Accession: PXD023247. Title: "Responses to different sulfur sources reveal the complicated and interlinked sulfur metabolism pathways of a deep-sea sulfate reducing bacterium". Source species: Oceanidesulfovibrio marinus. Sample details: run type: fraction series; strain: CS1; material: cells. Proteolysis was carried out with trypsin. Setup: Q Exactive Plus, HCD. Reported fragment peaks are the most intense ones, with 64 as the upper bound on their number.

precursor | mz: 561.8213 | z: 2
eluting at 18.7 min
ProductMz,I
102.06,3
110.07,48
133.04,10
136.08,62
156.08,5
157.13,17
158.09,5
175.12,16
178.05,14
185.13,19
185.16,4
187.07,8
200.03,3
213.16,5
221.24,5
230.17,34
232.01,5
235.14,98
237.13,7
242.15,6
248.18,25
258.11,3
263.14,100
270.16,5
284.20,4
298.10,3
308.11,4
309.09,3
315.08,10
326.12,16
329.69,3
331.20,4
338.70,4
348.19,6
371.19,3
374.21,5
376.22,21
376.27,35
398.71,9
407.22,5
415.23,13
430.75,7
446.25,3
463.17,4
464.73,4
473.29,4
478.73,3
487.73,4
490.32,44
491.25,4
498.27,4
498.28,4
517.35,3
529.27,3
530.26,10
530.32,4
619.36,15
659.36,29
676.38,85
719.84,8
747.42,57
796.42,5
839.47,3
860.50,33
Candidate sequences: {"YVLAGENK(+229.16)": "99%"}
Intensity explained: 71%; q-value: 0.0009; Neutral mass: 1121.628 Da; Order not shown by the fragments: Y1-V2
Assignments: {"b(2)+": 263.14, "a(2)+": 235.14, "y(4)+": 676.38, "Y immonium": 136.08, "y(5)+": 747.42, "y(2)+": 490.32, "y(1)+": 376.27, "cleaved tag": 230.17, "y(6)+": 860.50, "y(4)-NH3+": 659.36, "b(3)+": 376.22, "int(LA)": 185.13, "int(LA-CO)": 157.13, "y(3)+": 619.36, "int(GE)": 187.07, "y(6)++": 430.75, "int(LAG)": 242.15, "int(VL)": 213.16, "y(5)++": 374.21, "y(4)++": 338.70, "int(VL-CO)": 185.16, "int(VLA)": 284.20, "y(2)-NH3+": 473.29, "y(4)-H2O++": 329.69, "E immonium": 102.06, "int(LAGE)": 371.19, "int(AGE)": 258.11}